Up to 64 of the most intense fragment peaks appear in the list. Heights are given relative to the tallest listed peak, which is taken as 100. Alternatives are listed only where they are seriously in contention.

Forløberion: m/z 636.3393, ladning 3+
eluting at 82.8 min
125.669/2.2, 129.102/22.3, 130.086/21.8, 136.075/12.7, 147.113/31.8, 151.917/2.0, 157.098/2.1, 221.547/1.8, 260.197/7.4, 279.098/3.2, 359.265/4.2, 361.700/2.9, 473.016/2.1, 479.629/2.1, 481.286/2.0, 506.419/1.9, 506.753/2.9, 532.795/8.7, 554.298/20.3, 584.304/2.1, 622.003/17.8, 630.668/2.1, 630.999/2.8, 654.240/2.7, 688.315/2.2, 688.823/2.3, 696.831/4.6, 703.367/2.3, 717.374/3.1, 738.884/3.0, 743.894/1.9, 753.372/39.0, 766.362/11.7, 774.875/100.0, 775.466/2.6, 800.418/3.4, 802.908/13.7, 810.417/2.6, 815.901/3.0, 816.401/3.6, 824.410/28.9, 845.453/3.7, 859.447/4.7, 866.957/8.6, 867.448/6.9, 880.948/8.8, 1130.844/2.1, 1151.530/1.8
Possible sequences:
  (+43.01)-LPSRRELPDYYDVIK (confidence 80%)
Matched peaks: 129.102 is a1; 130.086 is y1-NH3; 136.075 is Y immonium; 147.113 is y1; 157.098 is b1; 260.197 is y2; 279.098 is internal-DY; 359.265 is y3; 506.753 is y8++; 554.298 is b9++; 584.304 is y14+++; 630.668 is p-NH3+++; 630.999 is p-NH3+++ M+1; 654.240 is internal-PDYYD; 766.362 is b12-NH3++; 774.875 is b12++; 800.418 is y6; 815.901 is b13-NH3++; 816.401 is b13-NH3++ M+1; 824.410 is b13++; 866.957 is y14-H2O++; 867.448 is y14-NH3++; 880.948 is b14++

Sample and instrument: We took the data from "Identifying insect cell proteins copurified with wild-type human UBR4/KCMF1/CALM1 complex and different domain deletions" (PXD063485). The sample is from Trichoplusia ni. Sample conditions: strain: High Five cells; material: purified recombinant human UBR4/KCMF1/CALM1 complex with copurified insect proteins; extract: HisTrap affinity and size-exclusion purification. Digested with trypsin. Instrument used: Orbitrap Exploris 480. Fragmentation used: HCD.